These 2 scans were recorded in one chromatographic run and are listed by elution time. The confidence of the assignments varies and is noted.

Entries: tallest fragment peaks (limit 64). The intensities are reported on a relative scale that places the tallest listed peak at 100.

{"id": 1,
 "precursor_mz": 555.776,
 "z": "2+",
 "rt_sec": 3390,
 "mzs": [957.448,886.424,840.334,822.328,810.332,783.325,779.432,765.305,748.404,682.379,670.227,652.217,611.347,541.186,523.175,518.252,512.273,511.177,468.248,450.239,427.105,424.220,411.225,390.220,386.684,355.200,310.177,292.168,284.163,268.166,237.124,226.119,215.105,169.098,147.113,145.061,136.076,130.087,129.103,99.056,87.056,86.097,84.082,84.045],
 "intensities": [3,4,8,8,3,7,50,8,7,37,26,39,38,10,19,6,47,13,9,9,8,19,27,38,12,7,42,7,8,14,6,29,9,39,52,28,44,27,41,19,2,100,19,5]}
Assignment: unidentified
Neutral mass: 1109.537 Da

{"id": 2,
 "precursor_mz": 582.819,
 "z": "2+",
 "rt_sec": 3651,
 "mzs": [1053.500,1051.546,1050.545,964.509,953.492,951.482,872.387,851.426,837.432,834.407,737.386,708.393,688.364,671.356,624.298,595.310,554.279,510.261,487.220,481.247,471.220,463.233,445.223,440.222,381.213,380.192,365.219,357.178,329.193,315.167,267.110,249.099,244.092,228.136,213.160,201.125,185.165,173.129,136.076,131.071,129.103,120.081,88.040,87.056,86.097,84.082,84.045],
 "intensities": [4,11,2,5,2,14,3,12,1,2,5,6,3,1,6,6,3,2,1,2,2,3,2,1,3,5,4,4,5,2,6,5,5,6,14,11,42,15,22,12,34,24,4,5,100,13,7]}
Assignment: ISININEFSK
Est. probability: 0.95
Next best: nothing close
Modified residues: none | Species: Plasmodium falciparum | Neutral mass: 1163.623 Da
Peaks accounted for:
ion	m/z
immonium E-H2O	84.045
immonium K-NH3	84.082
immonium L/I	86.097
immonium N	87.056
immonium F	120.081
y1-H2O	129.103
a2	173.129
b2	201.125
int(IN)	228.136
int(NE)	244.092
int(SIN)	315.167
int(INE)	357.178
y3	381.213
int(NINE)	471.220
y4	510.261
y5	624.298
y6	737.386
y7-NH3	834.407
y7	851.426
y8	964.509
y9	1051.546

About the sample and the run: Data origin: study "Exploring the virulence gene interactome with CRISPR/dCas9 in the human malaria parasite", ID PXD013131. Species: Plasmodium falciparum 3D7. Sample conditions: strain: 3D7. Enzyme: trypsin. Instrument used: Q Exactive HF-X. Fragmentation used: HCD.